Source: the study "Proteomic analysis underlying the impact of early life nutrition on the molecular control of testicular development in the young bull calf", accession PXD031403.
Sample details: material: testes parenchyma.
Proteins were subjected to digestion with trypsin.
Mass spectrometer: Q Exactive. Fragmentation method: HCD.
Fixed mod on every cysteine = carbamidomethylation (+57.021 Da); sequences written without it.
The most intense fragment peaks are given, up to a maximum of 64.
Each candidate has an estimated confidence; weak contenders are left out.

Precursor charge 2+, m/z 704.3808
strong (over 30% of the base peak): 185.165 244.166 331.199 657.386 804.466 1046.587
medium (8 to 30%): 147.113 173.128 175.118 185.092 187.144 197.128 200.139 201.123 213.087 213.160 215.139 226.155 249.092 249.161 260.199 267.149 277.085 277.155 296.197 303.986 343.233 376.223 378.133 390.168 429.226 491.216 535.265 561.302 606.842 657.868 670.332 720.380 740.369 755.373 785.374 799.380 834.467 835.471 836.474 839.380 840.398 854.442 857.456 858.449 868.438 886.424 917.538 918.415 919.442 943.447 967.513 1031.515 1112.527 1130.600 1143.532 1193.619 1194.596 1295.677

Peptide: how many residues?
It contains 12 residues.

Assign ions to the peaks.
[(147.113, "y1 +K"), (244.166, "y2 +P"), (343.233, "y3 +V"), (657.386, "y6 +SNI"), (804.466, "y7 +F"), (917.538, "y8 +L"), (1046.587, "y9 +E"), (1193.619, "y10 +M[Oxidation]"), (215.139, "b2 +IT"), (491.216, "b4 +M[Oxidation]E"), (226.155, "y2-H2O"), (197.128, "b2-H2O"), (187.144, "a2"), (378.133, "internal TM[Oxidation]E"), (390.168, "internal M[Oxidation]EL")]

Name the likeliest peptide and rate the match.
ITM[Oxidation]ELFSNIVPK 99%

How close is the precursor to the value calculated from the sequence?
The computed m/z is 704.3812; the error is therefore -0.6 ppm.

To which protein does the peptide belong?
E3 SUMO-protein ligase RanBP2 (RANBP2, P48820), residues 941 to 952.